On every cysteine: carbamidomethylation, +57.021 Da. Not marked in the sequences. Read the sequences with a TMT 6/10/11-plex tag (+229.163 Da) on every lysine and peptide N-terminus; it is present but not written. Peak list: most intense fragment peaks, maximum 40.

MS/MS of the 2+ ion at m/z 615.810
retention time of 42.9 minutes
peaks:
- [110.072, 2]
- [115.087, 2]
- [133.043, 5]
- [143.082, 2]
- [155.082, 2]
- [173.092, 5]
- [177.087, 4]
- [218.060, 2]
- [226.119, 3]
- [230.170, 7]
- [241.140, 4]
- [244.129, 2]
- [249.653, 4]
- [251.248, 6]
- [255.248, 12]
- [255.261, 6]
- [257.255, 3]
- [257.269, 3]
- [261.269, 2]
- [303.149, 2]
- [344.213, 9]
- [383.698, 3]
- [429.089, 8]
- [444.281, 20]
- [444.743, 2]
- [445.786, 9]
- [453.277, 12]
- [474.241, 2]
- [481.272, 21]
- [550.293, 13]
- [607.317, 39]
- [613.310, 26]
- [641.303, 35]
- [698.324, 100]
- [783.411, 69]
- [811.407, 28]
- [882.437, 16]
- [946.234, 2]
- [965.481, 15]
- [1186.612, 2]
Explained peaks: y2 +AS (177.087); b1 +N (344.213); b2 +H (481.272); b3 +C (641.303); b4 +G (698.324); b5 +I (811.407); b6 +A (882.437); b7-H2O (965.481); a2 (453.277); a3 (613.310); a5 (783.411); int(AA-CO) (115.087); int(AA) (143.082); int(AT-H2O) (155.082); int(AT) (173.092); int(CG) (218.060); int(ATA-H2O) (226.119); int(ATA) (244.129); imm. H (110.072); imm. C(cam) (133.043); tag ion (230.170)
First choice: NHCGIATAAS
Match confidence: secure, 99%
Lower-ranked matches: none
Calculated monoisotopic mass: 1229.6026 Da | Explained intensity: 72% | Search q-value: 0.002 | Organism: Cyprinodon variegatus | Stretches of unproven order: T7-A8, A9-S10

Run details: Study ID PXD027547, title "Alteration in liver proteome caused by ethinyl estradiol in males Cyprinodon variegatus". In terms of species, the sample is from Cyprinodon variegatus. Sample details: run type: fraction series; material: liver; sex: male; TMT mix: 5 ethinyl estradiol 100 ng/L pools and 5 solvent control (DMSO) pools; time: 7 days exposure. Proteolysis was carried out with trypsin. The instrument used was LTQ Orbitrap Elite.